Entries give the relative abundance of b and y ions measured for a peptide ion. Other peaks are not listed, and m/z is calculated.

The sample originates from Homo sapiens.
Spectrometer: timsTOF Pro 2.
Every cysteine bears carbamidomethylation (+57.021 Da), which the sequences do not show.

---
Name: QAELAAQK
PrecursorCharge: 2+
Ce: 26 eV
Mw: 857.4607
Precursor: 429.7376
ions:
  - [200.103, 22, "b2"]
  - [275.171, 100, "y2"]
  - [329.146, 17, "b3"]
  - [346.208, 53, "y3"]
  - [417.246, 51, "y4"]
  - [513.267, 17, "b5"]
  - [530.330, 43, "y5"]
  - [659.372, 26, "y6"]
  - [730.409, 26, "y7"]

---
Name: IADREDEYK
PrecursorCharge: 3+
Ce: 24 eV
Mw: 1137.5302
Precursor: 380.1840
ions:
  - [293.153, 56, "b5++"]
  - [310.176, 80, "y2"]
  - [420.198, 48, "y6++"]
  - [439.219, 31, "y3"]
  - [477.712, 65, "y7++"]
  - [513.230, 100, "y8++"]
  - [554.246, 41, "y4"]

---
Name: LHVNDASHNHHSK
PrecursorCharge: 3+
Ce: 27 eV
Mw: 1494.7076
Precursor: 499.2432
ions:
  - [234.145, 76, "y2"]
  - [251.150, 18, "b2"]
  - [350.219, 34, "b3"]
  - [371.204, 97, "y3"]
  - [437.712, 37, "b8++"]
  - [459.220, 100, "y8++"]
  - [494.733, 70, "b9++"]
  - [508.263, 15, "y4"]
  - [563.263, 96, "b10++"]
  - [573.755, 87, "y10++"]
  - [579.289, 39, "b5"]
  - [622.306, 58, "y5"]
  - [623.290, 79, "y11++"]
  - [631.792, 59, "b11++"]
  - [691.819, 96, "y12++"]
  - [737.358, 31, "b7"]
  - [759.365, 32, "y6"]
  - [846.397, 62, "y7"]
  - [1032.461, 15, "y9"]

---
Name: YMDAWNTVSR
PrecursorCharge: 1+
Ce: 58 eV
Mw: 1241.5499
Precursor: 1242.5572
ions:
  - [262.151, 77, "y2"]
  - [462.267, 40, "y4"]
  - [481.175, 77, "b4"]
  - [762.389, 39, "y6"]
  - [833.426, 100, "y7"]

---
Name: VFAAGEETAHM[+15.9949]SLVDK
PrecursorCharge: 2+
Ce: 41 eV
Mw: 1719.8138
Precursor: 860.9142
ions:
  - [247.144, 100, "b2"]
  - [318.181, 54, "b3"]
  - [361.208, 85, "y3"]
  - [389.218, 77, "b4"]
  - [575.282, 25, "b6"]
  - [704.325, 42, "b7"]
  - [708.360, 21, "y6"]
  - [805.373, 23, "b8"]
  - [876.410, 56, "b9"]
  - [916.456, 77, "y8"]
  - [1017.503, 29, "y9"]
  - [1332.610, 62, "y12"]

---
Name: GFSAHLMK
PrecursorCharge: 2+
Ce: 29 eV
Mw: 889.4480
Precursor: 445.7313
ions:
  - [205.097, 20, "b2"]
  - [278.153, 39, "y2"]
  - [292.129, 10, "b3"]
  - [391.237, 51, "y3"]
  - [500.225, 11, "b5"]
  - [528.296, 60, "y4"]
  - [599.333, 28, "y5"]
  - [613.309, 29, "b6"]
  - [686.365, 100, "y6"]

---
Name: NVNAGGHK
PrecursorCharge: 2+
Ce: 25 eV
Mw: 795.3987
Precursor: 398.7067
ions:
  - [214.119, 25, "b2"]
  - [284.172, 21, "y2"]
  - [328.162, 28, "b3"]
  - [341.193, 39, "y3"]
  - [398.215, 43, "y4"]
  - [399.199, 7, "b4"]
  - [469.252, 35, "y5"]
  - [583.295, 100, "y6"]
  - [682.363, 15, "y7"]

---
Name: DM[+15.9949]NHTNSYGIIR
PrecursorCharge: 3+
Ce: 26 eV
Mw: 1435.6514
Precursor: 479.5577
ions:
  - [354.706, 55, "y6++"]
  - [458.309, 100, "y4"]
  - [514.171, 45, "b4"]
  - [615.219, 76, "b5"]
  - [621.372, 45, "y5"]
  - [708.404, 40, "y6"]
  - [729.262, 60, "b6"]
  - [816.294, 76, "b7"]

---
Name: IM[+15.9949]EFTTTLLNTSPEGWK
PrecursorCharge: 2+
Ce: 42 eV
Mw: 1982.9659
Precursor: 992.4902
ions:
  - [261.127, 19, "b2"]
  - [390.169, 100, "b3"]
  - [390.214, 19, "y3"]
  - [537.238, 7, "b4"]
  - [616.309, 48, "y5"]
  - [638.285, 31, "b5"]
  - [703.341, 53, "y6"]
  - [739.333, 28, "b6"]
  - [804.389, 19, "y7"]
  - [840.381, 21, "b7"]
  - [918.432, 16, "y8"]
  - [953.465, 7, "b8"]
  - [1031.516, 30, "y9"]
  - [1144.600, 8, "y10"]
  - [1594.811, 7, "y14"]

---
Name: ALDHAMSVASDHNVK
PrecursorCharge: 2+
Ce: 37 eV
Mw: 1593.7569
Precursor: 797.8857
ions:
  - [360.224, 64, "y3"]
  - [437.214, 38, "b4"]
  - [497.283, 58, "y4"]
  - [508.251, 53, "b5"]
  - [612.310, 42, "y5"]
  - [639.292, 71, "b6"]
  - [699.342, 13, "y6"]
  - [726.324, 50, "b7"]
  - [770.379, 13, "y7"]
  - [825.392, 37, "b8"]
  - [896.429, 16, "b9"]
  - [956.480, 100, "y9"]
  - [983.461, 28, "b10"]
  - [1087.520, 46, "y10"]

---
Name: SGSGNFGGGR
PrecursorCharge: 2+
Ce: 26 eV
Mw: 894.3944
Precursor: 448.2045
ions:
  - [232.093, 4, "b3"]
  - [289.114, 4, "b4"]
  - [289.162, 19, "y3"]
  - [346.183, 87, "y4"]
  - [403.157, 18, "b5"]
  - [493.252, 100, "y5"]
  - [550.226, 11, "b6"]
  - [607.295, 48, "y6"]
  - [664.316, 67, "y7"]
  - [721.290, 18, "b9"]
  - [751.348, 94, "y8"]
  - [808.370, 10, "y9"]

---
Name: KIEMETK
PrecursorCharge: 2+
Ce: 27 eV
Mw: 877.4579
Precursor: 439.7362
ions:
  - [248.160, 92, "y2"]
  - [371.229, 31, "b3"]
  - [377.203, 26, "y3"]
  - [502.269, 21, "b4"]
  - [508.244, 56, "y4"]
  - [631.312, 44, "b5"]
  - [637.286, 84, "y5"]
  - [732.360, 21, "b6"]
  - [750.370, 100, "y6"]